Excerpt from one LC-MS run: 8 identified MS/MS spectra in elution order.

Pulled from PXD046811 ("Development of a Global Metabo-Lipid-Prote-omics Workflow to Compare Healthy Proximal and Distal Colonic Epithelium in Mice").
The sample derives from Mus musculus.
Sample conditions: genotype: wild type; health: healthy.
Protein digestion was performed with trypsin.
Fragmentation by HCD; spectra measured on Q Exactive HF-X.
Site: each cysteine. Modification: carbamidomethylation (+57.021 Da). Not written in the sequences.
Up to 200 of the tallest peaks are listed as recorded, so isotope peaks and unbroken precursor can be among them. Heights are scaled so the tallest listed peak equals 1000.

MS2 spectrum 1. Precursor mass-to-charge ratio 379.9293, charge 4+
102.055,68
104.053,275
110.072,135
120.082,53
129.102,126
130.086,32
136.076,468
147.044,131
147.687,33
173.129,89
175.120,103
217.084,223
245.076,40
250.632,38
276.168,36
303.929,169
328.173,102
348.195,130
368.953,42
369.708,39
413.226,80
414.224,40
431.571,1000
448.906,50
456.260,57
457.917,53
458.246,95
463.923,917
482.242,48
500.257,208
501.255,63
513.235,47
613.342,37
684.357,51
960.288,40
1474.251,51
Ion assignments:
y1 +R 175.12
y2 +T 276.17
y3 +H 413.23
y4 +S 500.26
y4++ 250.63
y5 +I 613.34
y4-H2O 482.24
Imm-E 102.06
Imm-M 104.05
Imm-H 110.07
Imm-Y 136.08
Sequence: YQHEQMSISHTR - 90%
Modifications: none; Mass error: -0.5 ppm

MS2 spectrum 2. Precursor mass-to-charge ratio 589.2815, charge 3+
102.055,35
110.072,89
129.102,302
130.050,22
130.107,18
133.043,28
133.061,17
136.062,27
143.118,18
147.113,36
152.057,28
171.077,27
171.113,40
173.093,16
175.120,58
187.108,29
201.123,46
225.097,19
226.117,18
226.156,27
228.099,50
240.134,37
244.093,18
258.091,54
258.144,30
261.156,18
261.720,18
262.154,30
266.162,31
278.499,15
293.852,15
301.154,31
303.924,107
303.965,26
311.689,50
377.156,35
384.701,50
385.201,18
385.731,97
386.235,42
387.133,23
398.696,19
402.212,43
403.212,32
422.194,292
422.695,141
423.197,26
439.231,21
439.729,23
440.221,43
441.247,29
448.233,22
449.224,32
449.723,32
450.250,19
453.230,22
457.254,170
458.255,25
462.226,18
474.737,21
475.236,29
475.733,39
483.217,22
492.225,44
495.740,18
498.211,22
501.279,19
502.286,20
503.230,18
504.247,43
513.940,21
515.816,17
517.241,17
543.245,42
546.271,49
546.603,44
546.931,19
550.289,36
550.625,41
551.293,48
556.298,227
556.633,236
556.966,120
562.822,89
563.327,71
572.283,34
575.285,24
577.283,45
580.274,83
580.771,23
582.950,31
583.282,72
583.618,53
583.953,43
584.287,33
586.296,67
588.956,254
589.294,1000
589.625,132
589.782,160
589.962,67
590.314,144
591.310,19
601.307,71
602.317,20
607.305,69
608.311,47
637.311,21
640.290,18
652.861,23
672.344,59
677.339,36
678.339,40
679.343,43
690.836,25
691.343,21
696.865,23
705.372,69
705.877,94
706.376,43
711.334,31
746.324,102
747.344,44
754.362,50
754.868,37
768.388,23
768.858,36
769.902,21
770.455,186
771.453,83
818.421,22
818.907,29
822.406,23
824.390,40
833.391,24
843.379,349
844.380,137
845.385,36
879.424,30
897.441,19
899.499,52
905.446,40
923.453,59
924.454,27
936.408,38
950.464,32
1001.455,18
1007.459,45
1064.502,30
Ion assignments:
y1 +R 175.12
y4 +PGQ 457.25
y5 +E 586.30
y6 +C 746.32
y7 +P 843.38
y7++ 422.19
y9 +GT 1001.46
b2 +HK 266.16
b5 +DAV 551.29
b8 +VDG 822.41
b9 +T 923.45
b9++ 462.23
y4-NH3 440.22
y9-H2O++ 492.23
b9-H2O 905.45
b9-H2O++ 453.23
precursor-H2O+++ 583.28
internal PCE 387.13
Imm-E 102.06
Imm-H 110.07
Imm-C(cam) 133.04
y7++ iso1 422.70
y7++ iso2 423.20
y4 iso1 458.26
precursor-H2O+++ iso1 583.62
precursor-H2O+++ iso2 583.95
precursor-H2O+++ iso3 584.29
y7 iso1 844.38
y7 iso2 845.39
b9 iso1 924.45
Sequence: HKDAVVDGTPCEPGQR - 98%
Modifications: only the fixed ones; Mass error: +0.8 ppm

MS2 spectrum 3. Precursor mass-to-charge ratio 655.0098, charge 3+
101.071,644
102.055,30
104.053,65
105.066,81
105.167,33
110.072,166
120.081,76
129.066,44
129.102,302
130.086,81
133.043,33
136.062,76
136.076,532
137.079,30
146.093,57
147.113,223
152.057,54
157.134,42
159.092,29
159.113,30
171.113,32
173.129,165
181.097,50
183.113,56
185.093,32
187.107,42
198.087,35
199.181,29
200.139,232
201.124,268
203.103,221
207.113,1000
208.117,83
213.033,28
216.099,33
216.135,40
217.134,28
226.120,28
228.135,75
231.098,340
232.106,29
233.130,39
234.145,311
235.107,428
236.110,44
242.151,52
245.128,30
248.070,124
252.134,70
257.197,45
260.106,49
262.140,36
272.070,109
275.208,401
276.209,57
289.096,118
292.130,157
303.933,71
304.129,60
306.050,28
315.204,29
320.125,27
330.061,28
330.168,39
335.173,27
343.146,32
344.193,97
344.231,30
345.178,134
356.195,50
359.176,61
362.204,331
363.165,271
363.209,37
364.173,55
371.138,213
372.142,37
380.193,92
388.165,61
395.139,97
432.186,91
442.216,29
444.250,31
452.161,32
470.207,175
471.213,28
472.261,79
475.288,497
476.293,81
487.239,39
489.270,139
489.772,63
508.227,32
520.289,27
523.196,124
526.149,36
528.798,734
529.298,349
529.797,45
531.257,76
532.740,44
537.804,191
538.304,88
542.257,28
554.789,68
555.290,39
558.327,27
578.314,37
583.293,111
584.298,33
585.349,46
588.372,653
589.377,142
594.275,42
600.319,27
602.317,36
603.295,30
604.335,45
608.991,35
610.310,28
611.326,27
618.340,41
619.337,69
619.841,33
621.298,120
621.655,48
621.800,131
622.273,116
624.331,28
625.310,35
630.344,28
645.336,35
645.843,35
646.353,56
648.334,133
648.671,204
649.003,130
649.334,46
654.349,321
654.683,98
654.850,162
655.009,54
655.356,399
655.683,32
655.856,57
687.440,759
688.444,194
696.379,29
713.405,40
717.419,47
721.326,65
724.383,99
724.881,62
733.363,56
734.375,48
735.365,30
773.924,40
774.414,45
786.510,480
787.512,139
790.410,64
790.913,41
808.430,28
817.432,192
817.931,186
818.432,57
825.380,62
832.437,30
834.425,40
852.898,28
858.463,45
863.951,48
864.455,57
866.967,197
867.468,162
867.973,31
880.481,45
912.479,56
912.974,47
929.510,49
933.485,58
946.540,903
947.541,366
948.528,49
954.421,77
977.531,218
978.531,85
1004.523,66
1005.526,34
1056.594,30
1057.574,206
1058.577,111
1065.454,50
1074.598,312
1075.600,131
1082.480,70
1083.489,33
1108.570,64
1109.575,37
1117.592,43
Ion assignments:
y1 +K 147.11
y4 +EWR 618.34
y5 +D 733.36
y6 +V 832.44
y7 +T 933.49
y8 +A 1004.52
y9 +L 1117.59
y12++ +SDK 724.38
y14++ +SV 817.43
y15++ +V 866.97
y15+++ 578.31
b2 +TE 231.10
b3 +V 330.17
b6 +SVS 603.30
y1-H2O 129.10
y1-NH3 130.09
y14-H2O++ 808.43
a2 203.10
precursor+++ 655.01
Imm-E 102.06
Imm-W 159.09
y12++ iso1 724.88
y14++ iso1 817.93
y14++ iso2 818.43
y15++ iso1 867.47
y15++ iso2 867.97
y8 iso1 1005.53
Sequence: TEVSVSDKLATVDEWRK - 90%
Modifications: none; Mass error: +0.9 ppm
Looks chimeric with: AYQCVVLLQSK, charge 2, m/z 654.85; its peaks: y2 234.15, b2 235.11, y3 362.20, b3 363.17, y4 475.29, b4 523.20, y5 588.37, y6 687.44, y7 786.51, b7 834.43, y8 946.54, y9 1074.60

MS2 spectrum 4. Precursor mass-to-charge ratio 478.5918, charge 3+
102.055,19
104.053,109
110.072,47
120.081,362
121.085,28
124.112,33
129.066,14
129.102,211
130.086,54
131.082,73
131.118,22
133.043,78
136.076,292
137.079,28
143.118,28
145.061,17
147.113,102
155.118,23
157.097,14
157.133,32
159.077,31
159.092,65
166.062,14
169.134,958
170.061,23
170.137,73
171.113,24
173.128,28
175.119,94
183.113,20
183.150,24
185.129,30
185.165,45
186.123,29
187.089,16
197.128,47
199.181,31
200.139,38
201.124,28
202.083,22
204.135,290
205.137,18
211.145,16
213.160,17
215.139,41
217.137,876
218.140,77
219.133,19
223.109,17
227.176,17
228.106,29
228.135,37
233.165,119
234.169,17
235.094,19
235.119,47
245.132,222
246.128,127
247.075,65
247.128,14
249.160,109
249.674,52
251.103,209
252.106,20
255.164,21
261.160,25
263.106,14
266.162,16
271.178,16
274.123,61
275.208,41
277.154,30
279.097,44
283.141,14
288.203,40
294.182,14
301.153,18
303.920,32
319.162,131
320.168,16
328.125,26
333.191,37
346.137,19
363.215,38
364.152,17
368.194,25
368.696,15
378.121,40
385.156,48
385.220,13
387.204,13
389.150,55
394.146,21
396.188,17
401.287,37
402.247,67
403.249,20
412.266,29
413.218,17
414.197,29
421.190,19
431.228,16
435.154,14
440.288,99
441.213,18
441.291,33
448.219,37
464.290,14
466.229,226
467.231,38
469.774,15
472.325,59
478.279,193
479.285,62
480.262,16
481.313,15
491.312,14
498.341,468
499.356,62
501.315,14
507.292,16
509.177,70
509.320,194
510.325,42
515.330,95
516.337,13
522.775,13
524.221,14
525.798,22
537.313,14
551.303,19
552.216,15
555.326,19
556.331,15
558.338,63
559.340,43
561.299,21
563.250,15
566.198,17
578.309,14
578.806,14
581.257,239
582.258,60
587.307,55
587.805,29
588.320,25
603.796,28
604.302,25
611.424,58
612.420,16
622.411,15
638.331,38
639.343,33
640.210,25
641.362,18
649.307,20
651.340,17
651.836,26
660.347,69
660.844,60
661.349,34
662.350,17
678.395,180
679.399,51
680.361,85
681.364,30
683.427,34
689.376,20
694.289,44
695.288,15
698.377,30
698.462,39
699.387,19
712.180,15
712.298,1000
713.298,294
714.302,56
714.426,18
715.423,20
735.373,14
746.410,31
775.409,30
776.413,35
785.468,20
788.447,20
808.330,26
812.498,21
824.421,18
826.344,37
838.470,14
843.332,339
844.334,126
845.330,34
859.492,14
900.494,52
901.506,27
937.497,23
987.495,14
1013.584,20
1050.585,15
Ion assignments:
y1 +K 147.11
y2 +K 275.21
y3 +H 412.27
y4 +P 509.32
y4++ 255.16
y6 +YI 785.47
y7 +D 900.49
y8 +L 1013.58
y8++ 507.29
y9++ +C 587.31
b2 +FL 261.16
b3 +C 421.19
b5 +LD 649.31
y1-H2O 129.10
y1-NH3 130.09
y4-H2O 491.31
y9-H2O++ 578.31
a2 233.17
Imm-H 110.07
Imm-F 120.08
Imm-C(cam) 133.04
Imm-Y 136.08
Imm-F iso1 121.09
Imm-Y iso1 137.08
a2 iso1 234.17
y4 iso1 510.33
y9-H2O++ iso1 578.81
y9++ iso1 587.81
y7 iso1 901.51
Sequence: FLCLDYIPHKK - 90%
Modifications: only the fixed ones; Mass error: -0.1 ppm
Looks chimeric with: RSPLTYGVGVLNR, charge 3, m/z 477.94; its peaks: y1 175.12, y3 402.25, y4 501.32, b5 555.33, y5 558.34, y7 714.43, b7 775.41

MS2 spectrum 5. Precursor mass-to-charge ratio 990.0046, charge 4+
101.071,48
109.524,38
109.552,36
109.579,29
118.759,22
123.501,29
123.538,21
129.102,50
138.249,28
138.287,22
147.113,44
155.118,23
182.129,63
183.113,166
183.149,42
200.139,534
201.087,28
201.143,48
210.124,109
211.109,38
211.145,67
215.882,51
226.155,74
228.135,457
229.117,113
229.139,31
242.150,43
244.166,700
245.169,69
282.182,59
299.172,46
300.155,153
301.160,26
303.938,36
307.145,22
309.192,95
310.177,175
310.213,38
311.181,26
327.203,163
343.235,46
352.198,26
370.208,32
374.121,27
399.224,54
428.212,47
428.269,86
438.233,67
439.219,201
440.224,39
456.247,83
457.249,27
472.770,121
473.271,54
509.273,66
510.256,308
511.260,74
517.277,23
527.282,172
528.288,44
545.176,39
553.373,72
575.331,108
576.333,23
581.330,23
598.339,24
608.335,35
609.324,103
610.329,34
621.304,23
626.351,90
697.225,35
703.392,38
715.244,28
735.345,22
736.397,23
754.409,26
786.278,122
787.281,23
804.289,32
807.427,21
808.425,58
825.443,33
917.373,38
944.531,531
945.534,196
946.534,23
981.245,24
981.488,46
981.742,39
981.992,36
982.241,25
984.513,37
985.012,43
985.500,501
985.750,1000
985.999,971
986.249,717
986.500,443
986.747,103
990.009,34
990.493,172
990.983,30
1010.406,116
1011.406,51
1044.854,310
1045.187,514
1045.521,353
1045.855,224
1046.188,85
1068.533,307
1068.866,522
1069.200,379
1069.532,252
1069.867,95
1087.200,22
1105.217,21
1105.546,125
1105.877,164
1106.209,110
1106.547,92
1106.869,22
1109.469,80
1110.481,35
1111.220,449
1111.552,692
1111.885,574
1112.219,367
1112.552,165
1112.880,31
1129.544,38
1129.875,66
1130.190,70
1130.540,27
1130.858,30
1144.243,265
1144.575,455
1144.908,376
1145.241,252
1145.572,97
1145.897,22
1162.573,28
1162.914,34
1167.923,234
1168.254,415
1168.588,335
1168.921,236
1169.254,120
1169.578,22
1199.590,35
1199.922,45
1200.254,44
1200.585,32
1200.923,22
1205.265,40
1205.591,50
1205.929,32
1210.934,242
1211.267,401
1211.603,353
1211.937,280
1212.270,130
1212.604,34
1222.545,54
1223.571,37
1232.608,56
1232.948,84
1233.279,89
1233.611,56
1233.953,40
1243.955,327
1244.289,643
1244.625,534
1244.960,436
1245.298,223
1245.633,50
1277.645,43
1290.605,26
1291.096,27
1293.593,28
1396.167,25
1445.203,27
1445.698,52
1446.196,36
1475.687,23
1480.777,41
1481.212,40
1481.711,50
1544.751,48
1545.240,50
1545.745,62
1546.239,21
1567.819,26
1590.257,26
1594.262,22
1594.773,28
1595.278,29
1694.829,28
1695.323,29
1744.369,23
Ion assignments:
y1 +K 147.11
y2 +P 244.17
y3 +V 343.24
y5 +PL 553.37
y18++ 984.51
y28+++ 1044.85
y29+++ +A 1068.53
y30+++ +Q 1111.22
y31+++ +V 1144.24
y32+++ +A 1167.92
y33+++ +E 1210.93
y34+++ +V 1243.96
b2 +QV 228.14
b3 +V 327.20
b4 +E 456.25
b5 +A 527.28
b6 +V 626.35
b7 +Q 754.41
b8 +A 825.44
y1-H2O 129.10
y2-H2O 226.16
y25-NH3++ 1396.17
b2-H2O 210.12
b2-NH3 211.11
b3-H2O 309.19
b3-NH3 310.18
b4-H2O 438.23
b4-NH3 439.22
b5-H2O 509.27
b5-NH3 510.26
b6-H2O 608.34
b6-NH3 609.32
b7-H2O 736.40
b8-NH3 808.43
a1 101.07
a2 200.14
precursor-H2O++++ 985.50
precursor-NH3++++ 985.75
precursor++++ 990.01
internal PL-CO 183.15
internal EA 201.09
internal PL 211.15
internal VE 229.12
internal AVQ 299.17
internal VEA 300.16
internal PLV 310.21
internal AVQA 370.21
internal VVEA 399.22
internal EAVQ 428.21
internal QERP 511.26
internal PVQER 610.33
a2 iso1 201.14
b2 iso1 229.14
y2 iso1 245.17
internal VEA iso1 301.16
b3-NH3 iso1 311.18
b4-NH3 iso1 440.22
b4 iso1 457.25
b5 iso1 528.29
y18++ iso1 985.01
precursor-NH3++++ iso1 986.00
precursor-NH3++++ iso2 986.25
precursor-NH3++++ iso3 986.50
y28+++ iso1 1045.19
y28+++ iso2 1045.52
y28+++ iso3 1045.86
y29+++ iso1 1068.87
y29+++ iso2 1069.20
y29+++ iso3 1069.53
y30+++ iso1 1111.55
y30+++ iso2 1111.89
y30+++ iso3 1112.22
y31+++ iso1 1144.58
y31+++ iso2 1144.91
y31+++ iso3 1145.24
y32+++ iso1 1168.25
y32+++ iso2 1168.59
y32+++ iso3 1168.92
y33+++ iso1 1211.27
y33+++ iso2 1211.60
y33+++ iso3 1211.94
y34+++ iso1 1244.29
y34+++ iso2 1244.63
y34+++ iso3 1244.96
Sequence: QVVEAVQAPVQERPEAEEERDSLGPEQTSSQPLVPK - 90%
Modifications: none; Mass error: +3.3 ppm

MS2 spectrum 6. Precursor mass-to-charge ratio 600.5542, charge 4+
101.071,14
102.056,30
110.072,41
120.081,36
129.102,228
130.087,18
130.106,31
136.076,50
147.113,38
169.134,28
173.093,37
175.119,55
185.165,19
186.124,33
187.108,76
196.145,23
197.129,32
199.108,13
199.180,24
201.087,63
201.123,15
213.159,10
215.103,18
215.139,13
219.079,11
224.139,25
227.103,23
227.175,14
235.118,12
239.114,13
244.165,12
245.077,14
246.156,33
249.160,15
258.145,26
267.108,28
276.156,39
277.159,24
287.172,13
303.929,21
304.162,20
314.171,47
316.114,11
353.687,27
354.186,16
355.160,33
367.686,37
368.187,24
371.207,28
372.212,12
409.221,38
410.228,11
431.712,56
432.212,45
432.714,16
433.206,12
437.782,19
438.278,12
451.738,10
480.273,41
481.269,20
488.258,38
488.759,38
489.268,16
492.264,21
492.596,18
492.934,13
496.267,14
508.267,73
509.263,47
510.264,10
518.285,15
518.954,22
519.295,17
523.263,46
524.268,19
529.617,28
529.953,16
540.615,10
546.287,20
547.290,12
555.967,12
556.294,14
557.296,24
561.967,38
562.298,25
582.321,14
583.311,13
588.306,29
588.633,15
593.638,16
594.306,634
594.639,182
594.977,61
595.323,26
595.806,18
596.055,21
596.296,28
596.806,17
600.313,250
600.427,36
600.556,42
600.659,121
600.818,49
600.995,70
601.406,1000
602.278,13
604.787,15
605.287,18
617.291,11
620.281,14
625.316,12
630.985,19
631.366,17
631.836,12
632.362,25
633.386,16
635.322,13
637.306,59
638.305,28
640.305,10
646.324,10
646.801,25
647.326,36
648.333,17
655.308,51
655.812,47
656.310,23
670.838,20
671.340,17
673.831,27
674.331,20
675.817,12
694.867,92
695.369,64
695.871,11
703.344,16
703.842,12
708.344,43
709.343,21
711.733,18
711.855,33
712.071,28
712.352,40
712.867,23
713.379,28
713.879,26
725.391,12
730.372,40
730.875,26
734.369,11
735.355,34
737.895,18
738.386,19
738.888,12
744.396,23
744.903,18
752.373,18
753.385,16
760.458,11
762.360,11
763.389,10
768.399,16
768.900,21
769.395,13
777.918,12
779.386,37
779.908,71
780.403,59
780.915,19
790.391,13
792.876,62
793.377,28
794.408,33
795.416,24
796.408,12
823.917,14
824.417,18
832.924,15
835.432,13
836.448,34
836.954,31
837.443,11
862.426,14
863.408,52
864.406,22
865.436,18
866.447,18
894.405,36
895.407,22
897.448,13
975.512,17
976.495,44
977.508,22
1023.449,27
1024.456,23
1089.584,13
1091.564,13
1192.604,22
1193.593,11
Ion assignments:
y1 +K 147.11
y6 734.37
y6++ 367.69
y7 +E 863.41
y8 +L 976.50
y8++ 488.76
b2 +KE 258.15
b8++ 523.26
b11++ +QLH 712.35
b12++ +L 768.90
b15++ +EGA 897.45
y1-H2O 129.10
y1-NH3 130.09
b3-H2O 355.16
b10-NH3++ 635.32
b11-H2O++ 703.34
b13-H2O++ 824.42
precursor-H2O++++ 596.06
precursor-NH3++++ 596.30
precursor++++ 600.56
Imm-Q 101.07
Imm-E 102.06
Imm-H 110.07
y1-H2O iso1 130.11
y6++ iso1 368.19
b11-H2O++ iso1 703.84
b12++ iso1 769.40
y7 iso1 864.41
Sequence: KEDM(ox)LQQRQLHLEGALCWK - 90%
Modifications: oxidation on M4; Mass error: -0.4 ppm

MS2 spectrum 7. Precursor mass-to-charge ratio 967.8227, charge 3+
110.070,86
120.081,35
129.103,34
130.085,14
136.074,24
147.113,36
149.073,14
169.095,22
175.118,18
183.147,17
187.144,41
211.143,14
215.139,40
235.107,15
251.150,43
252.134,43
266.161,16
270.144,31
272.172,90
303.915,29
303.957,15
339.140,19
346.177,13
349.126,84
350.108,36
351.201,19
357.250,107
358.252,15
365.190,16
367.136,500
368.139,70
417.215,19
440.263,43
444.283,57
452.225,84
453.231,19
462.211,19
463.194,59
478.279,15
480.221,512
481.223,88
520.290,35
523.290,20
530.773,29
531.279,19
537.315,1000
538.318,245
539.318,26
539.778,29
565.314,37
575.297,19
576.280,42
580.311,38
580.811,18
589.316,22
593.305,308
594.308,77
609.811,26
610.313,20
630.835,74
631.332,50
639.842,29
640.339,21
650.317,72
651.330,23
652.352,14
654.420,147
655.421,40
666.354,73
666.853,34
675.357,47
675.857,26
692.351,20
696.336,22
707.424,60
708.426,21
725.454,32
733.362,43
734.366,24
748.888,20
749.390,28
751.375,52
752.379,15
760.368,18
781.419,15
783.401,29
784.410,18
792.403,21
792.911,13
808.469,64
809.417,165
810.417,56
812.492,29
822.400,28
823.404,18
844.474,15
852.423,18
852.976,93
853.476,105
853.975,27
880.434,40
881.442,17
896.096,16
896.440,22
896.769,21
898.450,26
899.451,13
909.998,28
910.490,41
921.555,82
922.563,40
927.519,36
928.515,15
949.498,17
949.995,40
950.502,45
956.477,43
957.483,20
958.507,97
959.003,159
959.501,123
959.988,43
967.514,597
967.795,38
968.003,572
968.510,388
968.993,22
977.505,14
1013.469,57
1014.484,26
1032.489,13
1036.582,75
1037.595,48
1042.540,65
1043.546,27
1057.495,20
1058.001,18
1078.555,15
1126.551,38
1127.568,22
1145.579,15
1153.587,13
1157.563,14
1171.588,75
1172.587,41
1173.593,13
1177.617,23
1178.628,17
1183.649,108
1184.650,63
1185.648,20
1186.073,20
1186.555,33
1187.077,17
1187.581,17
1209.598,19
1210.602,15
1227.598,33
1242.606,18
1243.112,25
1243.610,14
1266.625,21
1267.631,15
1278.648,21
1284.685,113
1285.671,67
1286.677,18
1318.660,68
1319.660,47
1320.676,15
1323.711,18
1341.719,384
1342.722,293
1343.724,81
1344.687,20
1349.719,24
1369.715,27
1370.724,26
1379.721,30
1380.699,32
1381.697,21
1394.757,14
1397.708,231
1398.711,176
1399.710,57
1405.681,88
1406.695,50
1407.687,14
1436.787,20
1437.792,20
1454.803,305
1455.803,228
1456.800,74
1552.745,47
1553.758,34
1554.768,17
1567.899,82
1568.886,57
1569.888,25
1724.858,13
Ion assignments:
y1 +K 147.11
y3 +PL 357.25
y4 +S 444.28
y6 +PL 654.42
y7 +A 725.45
y8 +S 812.49
y9 +D 927.52
y10 +D 1042.54
y11 +E 1171.59
y12 +F 1318.66
y13 +S 1405.68
y14 +F 1552.75
y16 +TA 1724.86
b2 +HK 266.16
b6 696.34
b7 +I 809.42
b9 +PA 977.51
b10 +T 1078.56
b10++ 539.78
b11 +V 1177.62
b11++ 589.32
b12 +T 1278.65
b12++ 639.84
b13 +A 1349.72
b13++ 675.36
b14++ +F 748.89
b15++ +S 792.40
y1-H2O 129.10
y1-NH3 130.09
y9-NH3 910.49
y11-H2O 1153.59
y12-NH3++ 651.33
y24-NH3++ 1266.63
b10-H2O++ 530.77
b11-H2O++ 580.31
b12-H2O++ 630.84
b13-H2O++ 666.35
b15-H2O++ 783.40
a7 781.42
internal PAT-H2O 252.13
internal PAT 270.14
Imm-H 110.07
Imm-F 120.08
y3 iso1 358.25
b10-H2O++ iso1 531.28
b11-H2O++ iso1 580.81
b12-H2O++ iso1 631.33
b12++ iso1 640.34
y6 iso1 655.42
b13-H2O++ iso1 666.85
b13++ iso1 675.86
b14++ iso1 749.39
b15++ iso1 792.91
b7 iso1 810.42
y9 iso1 928.52
y10 iso1 1043.55
y11 iso1 1172.59
y11 iso2 1173.59
b11 iso1 1178.63
y12 iso1 1319.66
y13 iso1 1406.70
y13 iso2 1407.69
y14 iso1 1553.76
y14 iso2 1554.77
Sequence: HKSDVEIPATVTAFSFEDDSAPLSPLK - 99%
Modifications: none; Mass error: +0.7 ppm
Looks chimeric with: DNHLLGTFDLTGIPPAPR, charge 2, m/z 967.51; its peaks: y1 175.12, y2 272.17, b3 367.14, y4 440.26, b4 480.22, y5 537.32, b5 593.31, y7 707.42, b7 751.38, y8 808.47, y9 921.56, b9 1013.47, y10 1036.58, b10 1126.55, y11 1183.65, b11 1227.60, y13 1341.72, b13 1397.71, y14 1454.80

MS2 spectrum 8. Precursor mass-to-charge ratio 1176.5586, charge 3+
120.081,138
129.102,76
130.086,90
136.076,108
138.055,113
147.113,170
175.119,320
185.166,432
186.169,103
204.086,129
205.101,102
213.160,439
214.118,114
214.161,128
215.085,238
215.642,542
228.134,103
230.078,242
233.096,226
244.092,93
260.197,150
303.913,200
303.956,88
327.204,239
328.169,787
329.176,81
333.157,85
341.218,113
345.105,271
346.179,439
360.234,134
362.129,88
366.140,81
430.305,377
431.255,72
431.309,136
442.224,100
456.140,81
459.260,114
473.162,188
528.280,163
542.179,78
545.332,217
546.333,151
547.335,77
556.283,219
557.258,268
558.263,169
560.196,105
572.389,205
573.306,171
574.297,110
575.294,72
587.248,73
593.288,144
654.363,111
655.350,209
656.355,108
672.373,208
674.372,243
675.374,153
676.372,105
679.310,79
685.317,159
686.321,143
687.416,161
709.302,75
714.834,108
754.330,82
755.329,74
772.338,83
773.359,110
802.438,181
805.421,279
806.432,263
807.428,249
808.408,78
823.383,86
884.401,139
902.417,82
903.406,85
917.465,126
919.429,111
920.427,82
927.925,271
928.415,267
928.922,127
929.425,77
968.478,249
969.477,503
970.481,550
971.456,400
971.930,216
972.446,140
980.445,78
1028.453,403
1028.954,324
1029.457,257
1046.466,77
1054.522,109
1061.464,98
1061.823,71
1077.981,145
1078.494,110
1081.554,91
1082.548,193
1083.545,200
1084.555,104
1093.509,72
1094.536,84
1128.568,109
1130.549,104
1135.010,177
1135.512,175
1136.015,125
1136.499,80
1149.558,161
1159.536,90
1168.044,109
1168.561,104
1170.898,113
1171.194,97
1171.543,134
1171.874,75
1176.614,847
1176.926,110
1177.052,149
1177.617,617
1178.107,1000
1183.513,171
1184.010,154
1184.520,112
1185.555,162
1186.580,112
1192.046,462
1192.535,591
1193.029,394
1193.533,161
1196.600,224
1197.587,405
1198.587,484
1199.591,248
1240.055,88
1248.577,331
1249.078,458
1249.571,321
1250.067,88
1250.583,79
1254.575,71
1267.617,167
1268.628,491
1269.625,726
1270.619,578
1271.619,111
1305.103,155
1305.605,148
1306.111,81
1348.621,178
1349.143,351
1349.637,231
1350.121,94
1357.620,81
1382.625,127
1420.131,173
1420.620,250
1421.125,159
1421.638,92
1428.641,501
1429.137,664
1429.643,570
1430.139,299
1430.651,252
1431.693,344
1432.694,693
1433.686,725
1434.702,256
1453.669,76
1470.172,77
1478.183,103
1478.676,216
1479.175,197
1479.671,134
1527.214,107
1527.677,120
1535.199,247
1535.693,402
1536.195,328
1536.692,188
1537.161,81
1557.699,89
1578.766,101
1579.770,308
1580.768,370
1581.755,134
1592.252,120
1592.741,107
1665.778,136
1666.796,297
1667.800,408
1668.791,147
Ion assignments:
y1 +R 175.12
y3 +GK 360.23
y5 +LV 572.39
y6 +D 687.42
y7 +D 802.44
y8 +D 917.47
y9 +H 1054.52
y10 +M 1185.56
y10++ 593.29
y12 +GD 1357.62
y12++ 679.31
y13 +A 1428.64
y13++ 714.83
y14 +E 1557.70
y17++ +PAE 927.93
y19++ +NS 1028.45
y20++ +V 1077.98
y21++ +N 1135.01
y22++ +N 1192.05
y23++ +I 1248.58
y24++ +L 1305.10
y25++ +S 1348.62
y27++ +VC 1478.18
b2 +MT 233.10
b3 +L 346.18
b4 +L 459.26
b5 +N 573.31
b6 +V 672.37
b8 +CS 919.43
b28++ 1535.20
y10-NH3 1168.56
y22-NH3++ 1183.51
y23-NH3++ 1240.06
y26-NH3++ 1420.13
b2-H2O 215.09
b3-H2O 328.17
b5-NH3 556.28
b6-H2O 654.36
b6-NH3 655.35
b8-NH3 902.42
b10-NH3 1128.57
a2 205.10
precursor-NH3+++ 1170.90
internal AGD 244.09
internal LNV 327.20
internal LLN 341.22
b6-NH3 iso1 656.36
b8 iso1 920.43
y19++ iso1 1028.95
y19++ iso2 1029.46
y21++ iso1 1135.51
y21++ iso2 1136.02
y22-NH3++ iso1 1184.01
y22-NH3++ iso2 1184.52
y23++ iso1 1249.08
y23++ iso2 1249.57
y23++ iso3 1250.07
y24++ iso1 1305.61
y24++ iso2 1306.11
y13 iso1 1429.64
y13 iso2 1430.65
y27++ iso1 1478.68
y27++ iso2 1479.18
y27++ iso3 1479.67
b28++ iso1 1535.69
b28++ iso2 1536.20
b28++ iso3 1536.69
Sequence: MTLLNVCSLINNVNSPAEEAGDMHDDDLVGKR - 99%
Modifications: only the fixed ones; Mass error: +1.4 ppm